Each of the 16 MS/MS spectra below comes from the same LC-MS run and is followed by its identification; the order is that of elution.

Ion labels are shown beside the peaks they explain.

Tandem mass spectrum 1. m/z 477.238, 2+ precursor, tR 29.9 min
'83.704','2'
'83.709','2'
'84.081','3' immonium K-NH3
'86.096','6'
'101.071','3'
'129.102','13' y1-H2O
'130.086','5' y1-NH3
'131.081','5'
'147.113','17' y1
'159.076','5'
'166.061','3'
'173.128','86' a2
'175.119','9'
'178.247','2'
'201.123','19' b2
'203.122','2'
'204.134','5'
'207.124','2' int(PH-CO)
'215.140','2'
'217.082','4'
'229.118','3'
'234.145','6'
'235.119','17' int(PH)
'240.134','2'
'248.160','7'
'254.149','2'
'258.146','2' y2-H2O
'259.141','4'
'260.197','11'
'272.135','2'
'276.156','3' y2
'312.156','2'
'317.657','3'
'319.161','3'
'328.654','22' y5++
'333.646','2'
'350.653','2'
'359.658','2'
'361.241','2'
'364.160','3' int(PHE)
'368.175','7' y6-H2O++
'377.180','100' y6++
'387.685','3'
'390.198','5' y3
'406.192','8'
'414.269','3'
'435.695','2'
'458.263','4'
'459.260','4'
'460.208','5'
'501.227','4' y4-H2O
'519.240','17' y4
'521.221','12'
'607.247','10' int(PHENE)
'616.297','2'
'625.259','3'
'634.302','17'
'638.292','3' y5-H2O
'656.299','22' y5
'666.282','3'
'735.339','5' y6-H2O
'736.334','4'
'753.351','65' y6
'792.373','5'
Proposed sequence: TVPHENEK (99%)
Modifications: none; Chemical formula: C40H64N12O15; Order not fixed by the main ion series: T1-V2

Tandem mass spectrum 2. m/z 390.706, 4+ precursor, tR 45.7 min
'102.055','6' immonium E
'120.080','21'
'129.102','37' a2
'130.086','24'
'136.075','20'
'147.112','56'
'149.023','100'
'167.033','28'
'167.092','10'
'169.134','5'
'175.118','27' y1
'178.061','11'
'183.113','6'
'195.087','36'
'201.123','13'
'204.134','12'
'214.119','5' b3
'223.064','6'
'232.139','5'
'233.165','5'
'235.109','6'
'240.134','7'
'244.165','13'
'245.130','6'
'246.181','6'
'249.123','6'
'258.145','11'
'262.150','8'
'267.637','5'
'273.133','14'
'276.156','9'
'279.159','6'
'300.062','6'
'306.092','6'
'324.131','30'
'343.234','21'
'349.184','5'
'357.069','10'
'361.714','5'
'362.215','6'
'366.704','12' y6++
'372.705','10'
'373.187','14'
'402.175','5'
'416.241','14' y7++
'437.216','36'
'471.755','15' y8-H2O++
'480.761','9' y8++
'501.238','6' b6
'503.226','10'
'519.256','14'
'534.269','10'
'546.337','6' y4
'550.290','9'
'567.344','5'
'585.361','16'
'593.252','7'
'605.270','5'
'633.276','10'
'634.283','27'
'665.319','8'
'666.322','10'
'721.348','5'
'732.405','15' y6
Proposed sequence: VGGASEVEVGEKKDR (99%)
Modifications: none; Chemical formula: C64H110N20O25; Order not fixed by the main ion series: V1-G3, A4-E6, G10-E11, K12-D14
Probably co-isolated: GHELPVK, charge 2, m/z 390.22; its peaks: 147.11 (y1), 195.09 (b2), 246.18 (y2), 324.13 (b3), 343.23 (y3), 437.22 (b4), 534.27 (b5), 585.36 (y5)

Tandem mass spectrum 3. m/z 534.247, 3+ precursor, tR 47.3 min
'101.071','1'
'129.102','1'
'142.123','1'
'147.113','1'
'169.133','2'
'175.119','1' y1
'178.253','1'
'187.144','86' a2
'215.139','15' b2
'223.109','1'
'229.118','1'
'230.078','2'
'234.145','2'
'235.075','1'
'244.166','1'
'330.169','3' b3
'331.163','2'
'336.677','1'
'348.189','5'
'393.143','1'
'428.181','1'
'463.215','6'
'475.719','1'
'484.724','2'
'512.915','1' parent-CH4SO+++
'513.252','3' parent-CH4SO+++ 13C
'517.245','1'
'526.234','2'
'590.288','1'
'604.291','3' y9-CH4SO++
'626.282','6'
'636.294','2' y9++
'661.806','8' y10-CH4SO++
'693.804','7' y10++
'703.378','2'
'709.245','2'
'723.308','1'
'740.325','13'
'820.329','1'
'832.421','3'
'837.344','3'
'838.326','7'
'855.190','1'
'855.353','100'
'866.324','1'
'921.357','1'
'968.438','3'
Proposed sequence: TIDKEYDM[Oxidation]EERR (90%)
Modifications: oxidation on M8; Chemical formula: C65H105N19O26S; Order not fixed by the main ion series: T1-I2, K4-R11
Probably co-isolated: TIDNYDNSK, charge 2, m/z 535.24; its peaks: 147.11 (y1), 234.15 (y2), 348.19 (y3), 463.22 (y4), 626.28 (y5), 740.33 (y6), 855.35 (y7), 968.44 (y8)

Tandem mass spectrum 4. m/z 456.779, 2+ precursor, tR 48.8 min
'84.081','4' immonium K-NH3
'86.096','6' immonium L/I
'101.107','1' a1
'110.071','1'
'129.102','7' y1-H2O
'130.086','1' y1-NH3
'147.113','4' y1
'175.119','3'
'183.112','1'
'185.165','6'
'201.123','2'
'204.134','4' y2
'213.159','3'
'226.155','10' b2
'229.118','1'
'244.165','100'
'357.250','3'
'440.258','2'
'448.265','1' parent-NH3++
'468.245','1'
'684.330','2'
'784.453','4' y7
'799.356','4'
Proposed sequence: KPEQLIGK (99%)
Modifications: none; Chemical formula: C41H73N11O12; Order not fixed by the main ion series: E3-I6

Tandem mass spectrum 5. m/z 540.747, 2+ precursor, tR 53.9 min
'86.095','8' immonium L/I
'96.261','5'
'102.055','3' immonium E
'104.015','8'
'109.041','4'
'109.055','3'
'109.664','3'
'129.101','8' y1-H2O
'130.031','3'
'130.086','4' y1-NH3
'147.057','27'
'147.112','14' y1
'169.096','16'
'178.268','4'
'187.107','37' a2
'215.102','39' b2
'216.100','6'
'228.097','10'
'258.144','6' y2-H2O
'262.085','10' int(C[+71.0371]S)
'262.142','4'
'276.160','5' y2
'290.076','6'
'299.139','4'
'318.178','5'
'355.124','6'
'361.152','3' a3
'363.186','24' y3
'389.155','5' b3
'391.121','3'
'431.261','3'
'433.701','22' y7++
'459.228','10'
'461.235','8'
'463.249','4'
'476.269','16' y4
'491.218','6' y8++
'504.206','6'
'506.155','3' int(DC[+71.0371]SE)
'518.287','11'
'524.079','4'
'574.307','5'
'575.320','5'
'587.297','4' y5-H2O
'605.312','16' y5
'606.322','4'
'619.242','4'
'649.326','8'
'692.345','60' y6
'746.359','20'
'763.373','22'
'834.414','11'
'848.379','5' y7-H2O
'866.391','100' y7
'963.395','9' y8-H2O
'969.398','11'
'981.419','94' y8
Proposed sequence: VDC[+71.0371]SELSEK (90%)
Probably co-isolated: GSTANMSLGGGK, charge 2, m/z 540.26; its peaks: 318.18 (y4), 431.26 (y5), 763.37 (y8), 834.41 (y9)

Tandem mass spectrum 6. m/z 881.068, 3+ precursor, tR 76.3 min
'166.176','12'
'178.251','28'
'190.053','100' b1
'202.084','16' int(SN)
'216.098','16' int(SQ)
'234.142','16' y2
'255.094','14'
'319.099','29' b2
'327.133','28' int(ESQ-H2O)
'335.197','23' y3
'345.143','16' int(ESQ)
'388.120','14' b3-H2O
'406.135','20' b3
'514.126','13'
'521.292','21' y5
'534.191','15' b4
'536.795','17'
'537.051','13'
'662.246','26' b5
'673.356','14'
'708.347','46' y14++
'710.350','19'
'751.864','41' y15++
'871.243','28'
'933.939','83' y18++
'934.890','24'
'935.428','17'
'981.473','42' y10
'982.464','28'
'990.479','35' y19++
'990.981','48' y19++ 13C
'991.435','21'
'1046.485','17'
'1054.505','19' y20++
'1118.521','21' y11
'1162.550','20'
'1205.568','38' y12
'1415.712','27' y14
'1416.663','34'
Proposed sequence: [+42.0106]-M[+15.9949]ESQQLSNYSPISHGSAC[+71.0371]ASVTSK (90%)

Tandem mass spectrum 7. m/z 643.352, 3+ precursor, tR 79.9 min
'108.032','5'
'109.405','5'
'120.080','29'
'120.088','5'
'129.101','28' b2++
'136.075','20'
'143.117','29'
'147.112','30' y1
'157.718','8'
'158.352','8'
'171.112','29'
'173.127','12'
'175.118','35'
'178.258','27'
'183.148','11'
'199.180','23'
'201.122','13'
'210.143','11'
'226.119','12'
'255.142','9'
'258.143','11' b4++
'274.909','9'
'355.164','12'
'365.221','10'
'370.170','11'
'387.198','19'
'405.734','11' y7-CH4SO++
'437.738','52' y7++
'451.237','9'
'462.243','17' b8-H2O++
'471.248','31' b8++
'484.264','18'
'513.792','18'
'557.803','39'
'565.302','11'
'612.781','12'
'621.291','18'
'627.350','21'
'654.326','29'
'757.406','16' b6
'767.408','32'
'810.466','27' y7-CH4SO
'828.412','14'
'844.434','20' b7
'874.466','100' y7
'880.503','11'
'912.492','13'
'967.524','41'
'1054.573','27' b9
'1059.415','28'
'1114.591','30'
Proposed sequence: KKEEEISPIPQELLM[Oxidation]K (90%)
Modifications: oxidation on M15; Chemical formula: C85H146N20O28S; Order not fixed by the main ion series: E5-I6, P10-M15
Probably co-isolated: AVFSLLNHAANK, charge 2, m/z 642.86; its peaks: 171.11 (b2), 654.33 (y6), 767.41 (y7), 967.52 (y9), 1114.59 (y10)

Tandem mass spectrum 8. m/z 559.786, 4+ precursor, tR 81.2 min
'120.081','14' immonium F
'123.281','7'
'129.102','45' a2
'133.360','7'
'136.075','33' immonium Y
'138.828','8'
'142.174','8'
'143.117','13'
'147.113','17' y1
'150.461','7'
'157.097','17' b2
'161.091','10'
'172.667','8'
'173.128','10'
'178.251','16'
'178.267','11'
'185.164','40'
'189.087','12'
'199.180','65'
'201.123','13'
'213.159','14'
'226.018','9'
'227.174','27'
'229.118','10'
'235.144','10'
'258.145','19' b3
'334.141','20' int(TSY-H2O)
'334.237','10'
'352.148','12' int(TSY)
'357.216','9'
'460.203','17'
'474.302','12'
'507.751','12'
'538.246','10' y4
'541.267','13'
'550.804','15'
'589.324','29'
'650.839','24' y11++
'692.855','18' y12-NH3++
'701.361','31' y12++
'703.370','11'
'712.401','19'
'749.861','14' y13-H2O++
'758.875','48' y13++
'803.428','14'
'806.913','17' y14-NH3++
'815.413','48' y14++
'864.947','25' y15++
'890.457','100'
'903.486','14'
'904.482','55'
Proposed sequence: GVTSYVIDTGVNINHKDFEK (90%)
Modifications: none; Chemical formula: C99H154N26O33; Order not fixed by the main ion series: G1-V2, S4-Y5, G10-K16, D17-E19

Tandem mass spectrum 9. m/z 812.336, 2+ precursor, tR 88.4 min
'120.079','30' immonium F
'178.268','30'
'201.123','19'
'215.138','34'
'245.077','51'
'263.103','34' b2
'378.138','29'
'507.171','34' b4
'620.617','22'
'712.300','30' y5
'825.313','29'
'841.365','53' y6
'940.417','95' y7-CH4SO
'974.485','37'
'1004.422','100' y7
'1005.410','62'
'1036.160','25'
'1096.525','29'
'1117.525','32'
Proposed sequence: FDDEIYENFM[Oxidation]ER (90%)
Modifications: oxidation on M10; Chemical formula: C71H98N16O26S; Order not fixed by the main ion series: F1-D2, D3-E4, N8-R12

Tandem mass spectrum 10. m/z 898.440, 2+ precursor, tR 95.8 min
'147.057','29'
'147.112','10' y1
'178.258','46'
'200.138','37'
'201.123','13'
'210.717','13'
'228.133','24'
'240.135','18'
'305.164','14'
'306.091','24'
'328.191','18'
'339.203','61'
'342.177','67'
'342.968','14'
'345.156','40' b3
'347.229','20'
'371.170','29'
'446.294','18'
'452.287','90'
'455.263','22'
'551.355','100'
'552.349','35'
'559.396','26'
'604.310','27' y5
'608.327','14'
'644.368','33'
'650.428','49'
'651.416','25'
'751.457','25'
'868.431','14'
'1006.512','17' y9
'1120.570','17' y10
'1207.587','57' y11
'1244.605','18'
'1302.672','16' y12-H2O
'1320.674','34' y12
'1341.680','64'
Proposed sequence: AVC[+71.0371]MLSNTTSIAEAWK (90%)

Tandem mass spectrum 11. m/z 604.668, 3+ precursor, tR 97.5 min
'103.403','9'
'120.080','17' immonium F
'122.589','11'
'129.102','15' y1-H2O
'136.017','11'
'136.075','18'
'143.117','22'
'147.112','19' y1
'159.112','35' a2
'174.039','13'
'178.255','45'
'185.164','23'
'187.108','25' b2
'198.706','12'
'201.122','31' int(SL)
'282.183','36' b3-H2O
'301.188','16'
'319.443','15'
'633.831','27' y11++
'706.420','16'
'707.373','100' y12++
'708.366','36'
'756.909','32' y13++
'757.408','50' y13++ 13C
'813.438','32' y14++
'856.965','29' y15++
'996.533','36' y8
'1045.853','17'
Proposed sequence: VSLVFGNVHEEDILLK (90%)
Modifications: none; Chemical formula: C83H134N20O25; Order not fixed by the main ion series: G6-V8, H9-L15

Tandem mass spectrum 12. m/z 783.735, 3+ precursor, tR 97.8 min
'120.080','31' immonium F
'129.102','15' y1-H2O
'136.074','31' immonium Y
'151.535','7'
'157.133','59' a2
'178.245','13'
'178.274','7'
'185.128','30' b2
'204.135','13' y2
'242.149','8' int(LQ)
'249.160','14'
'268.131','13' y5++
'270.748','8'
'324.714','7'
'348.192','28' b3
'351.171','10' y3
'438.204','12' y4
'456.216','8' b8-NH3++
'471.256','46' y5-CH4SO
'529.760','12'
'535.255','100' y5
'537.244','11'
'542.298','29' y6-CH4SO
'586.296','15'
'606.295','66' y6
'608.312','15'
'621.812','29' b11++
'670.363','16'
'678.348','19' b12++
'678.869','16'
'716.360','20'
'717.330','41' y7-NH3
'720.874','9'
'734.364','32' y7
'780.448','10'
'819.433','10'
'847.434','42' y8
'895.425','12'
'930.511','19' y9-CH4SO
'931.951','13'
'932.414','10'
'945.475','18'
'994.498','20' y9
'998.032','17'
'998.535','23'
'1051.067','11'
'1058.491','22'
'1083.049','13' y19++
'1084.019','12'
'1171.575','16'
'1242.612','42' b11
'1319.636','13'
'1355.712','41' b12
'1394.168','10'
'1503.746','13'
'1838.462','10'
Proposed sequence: AIYIDQSHSLNLFLQAPSM[Oxidation]GK (99%)
Modifications: oxidation on M19; Chemical formula: C105H165N27O32S; Order not fixed by the main ion series: A1-I2, I4-N11, G20-K21

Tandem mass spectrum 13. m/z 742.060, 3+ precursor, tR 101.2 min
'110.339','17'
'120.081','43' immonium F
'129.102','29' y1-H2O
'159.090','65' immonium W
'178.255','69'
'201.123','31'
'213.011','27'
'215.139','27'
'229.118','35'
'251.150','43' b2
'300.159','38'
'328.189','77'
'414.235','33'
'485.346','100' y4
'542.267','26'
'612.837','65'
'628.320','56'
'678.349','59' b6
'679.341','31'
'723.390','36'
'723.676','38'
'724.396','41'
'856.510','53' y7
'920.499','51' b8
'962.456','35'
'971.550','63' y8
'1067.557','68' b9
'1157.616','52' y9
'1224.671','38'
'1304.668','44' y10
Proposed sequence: LHGLQELEFWDEEIPIKK (90%)
Modifications: none; Chemical formula: C104H158N24O30; Order not fixed by the main ion series: L1-H2, G3-E6, L7-E8, E12-I14, P15-K18

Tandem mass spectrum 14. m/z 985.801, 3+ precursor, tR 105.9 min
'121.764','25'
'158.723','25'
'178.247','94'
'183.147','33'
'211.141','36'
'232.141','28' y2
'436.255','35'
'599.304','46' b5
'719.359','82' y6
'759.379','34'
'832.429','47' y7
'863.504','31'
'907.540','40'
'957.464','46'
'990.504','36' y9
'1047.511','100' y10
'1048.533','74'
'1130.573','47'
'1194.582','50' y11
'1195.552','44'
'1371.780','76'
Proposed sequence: ELLNEYGFDGDNAPIIM[+15.9949]GSALC[+71.0371]ALEGR (90%)

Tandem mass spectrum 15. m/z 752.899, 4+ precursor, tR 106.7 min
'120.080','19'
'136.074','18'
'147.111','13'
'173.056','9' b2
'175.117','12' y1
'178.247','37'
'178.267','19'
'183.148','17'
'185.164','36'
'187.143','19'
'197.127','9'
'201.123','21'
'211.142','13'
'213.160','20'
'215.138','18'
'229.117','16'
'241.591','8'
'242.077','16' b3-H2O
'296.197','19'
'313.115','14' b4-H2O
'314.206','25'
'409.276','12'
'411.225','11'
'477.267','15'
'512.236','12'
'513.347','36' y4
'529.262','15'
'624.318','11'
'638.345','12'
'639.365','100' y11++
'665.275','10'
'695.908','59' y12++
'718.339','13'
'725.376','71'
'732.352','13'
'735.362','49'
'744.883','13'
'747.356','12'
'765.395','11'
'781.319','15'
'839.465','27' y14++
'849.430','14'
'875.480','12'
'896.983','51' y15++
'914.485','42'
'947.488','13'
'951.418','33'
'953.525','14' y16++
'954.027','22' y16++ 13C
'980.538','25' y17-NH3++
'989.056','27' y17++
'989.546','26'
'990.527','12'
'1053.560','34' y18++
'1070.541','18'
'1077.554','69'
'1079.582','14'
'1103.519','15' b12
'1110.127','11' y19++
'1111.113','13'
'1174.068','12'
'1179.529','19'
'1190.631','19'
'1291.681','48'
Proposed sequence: DGSASGTTLLEALDC[+71.0371]ILPPTRPTDKPLR (90%)

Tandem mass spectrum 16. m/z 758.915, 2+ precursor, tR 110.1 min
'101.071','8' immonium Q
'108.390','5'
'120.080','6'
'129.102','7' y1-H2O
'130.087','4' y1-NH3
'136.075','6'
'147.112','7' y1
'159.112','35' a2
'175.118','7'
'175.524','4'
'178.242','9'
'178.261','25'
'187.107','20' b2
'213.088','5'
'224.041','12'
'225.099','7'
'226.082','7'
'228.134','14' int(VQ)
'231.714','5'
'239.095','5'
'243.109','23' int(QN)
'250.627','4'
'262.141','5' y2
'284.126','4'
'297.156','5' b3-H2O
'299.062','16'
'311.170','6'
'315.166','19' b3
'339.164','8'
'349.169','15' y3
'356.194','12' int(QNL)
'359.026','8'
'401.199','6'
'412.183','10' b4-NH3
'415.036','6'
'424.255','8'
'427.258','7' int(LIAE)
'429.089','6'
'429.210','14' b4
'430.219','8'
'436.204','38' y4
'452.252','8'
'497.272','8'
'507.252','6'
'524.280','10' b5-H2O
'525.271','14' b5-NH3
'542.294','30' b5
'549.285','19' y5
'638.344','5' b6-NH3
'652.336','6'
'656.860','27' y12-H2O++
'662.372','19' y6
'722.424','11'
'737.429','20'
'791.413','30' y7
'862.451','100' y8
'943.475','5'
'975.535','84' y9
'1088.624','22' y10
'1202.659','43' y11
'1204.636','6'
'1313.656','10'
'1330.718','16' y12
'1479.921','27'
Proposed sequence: SVQNLIAELLSSDK (99%)
Modifications: none; Chemical formula: C65H113N17O24; Order not fixed by the main ion series: S1-V2

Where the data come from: Sample conditions: organism: Saccharomyces cerevisiae. Proteins were cut into peptides with trypsin. The peptide ions were fragmented by HCD.